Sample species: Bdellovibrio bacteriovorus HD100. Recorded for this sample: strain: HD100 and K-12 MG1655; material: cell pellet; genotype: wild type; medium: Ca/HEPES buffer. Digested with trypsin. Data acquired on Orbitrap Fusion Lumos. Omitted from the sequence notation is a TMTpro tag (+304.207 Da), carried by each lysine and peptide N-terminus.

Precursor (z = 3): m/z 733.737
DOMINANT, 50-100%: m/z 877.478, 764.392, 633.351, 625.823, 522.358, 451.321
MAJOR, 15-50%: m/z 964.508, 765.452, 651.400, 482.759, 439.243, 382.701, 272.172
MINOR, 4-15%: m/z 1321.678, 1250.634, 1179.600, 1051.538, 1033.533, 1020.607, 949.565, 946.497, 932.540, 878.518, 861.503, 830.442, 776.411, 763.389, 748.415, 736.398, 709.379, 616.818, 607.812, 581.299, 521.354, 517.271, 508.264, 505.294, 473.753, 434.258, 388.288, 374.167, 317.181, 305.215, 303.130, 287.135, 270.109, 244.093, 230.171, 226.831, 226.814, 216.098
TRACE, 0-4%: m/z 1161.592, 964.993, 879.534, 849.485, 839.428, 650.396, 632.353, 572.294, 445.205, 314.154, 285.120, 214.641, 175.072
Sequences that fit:
1. EAQMISSQAALNEAK (confidence 99%)
PTMs: only the fixed ones; Formula: C81[13C]14H161N21[15N]4O31S; Monoisotopic mass: 2198.1862 Da; Bonds covered: 13 of 14; Source protein: Uncharacterized protein (Bd3261, Q6MIA5); Protein's organism: Bdellovibrio bacteriovorus; Observed mass: 2198.189 Da; Stretches of unproven order: L11-N12
Identified fragments:
ion	m/z
y1	451.32
y2	522.36
y3	651.40
y5	878.52
y6	949.57
y7	1020.61
b1	434.26
b2	505.29
b3	633.35
b4	764.39
b5	877.48
b6	964.51
b7	1051.54
b8	1179.60
b9	1250.63
b10	1321.68
y4-NH3	748.42
y5-NH3	861.50
y6-NH3	932.54
b6-H2O	946.50
b7-H2O	1033.53
b8-H2O	1161.59
a4	736.40
a5	849.49
int(SS)	175.07
int(SQ)	216.10
int(NE)	244.09
int(SSQ-H2O)	285.12
int(SQA)	287.14
int(SSQ)	303.13
int(SSQA)	374.17
tag ion	305.22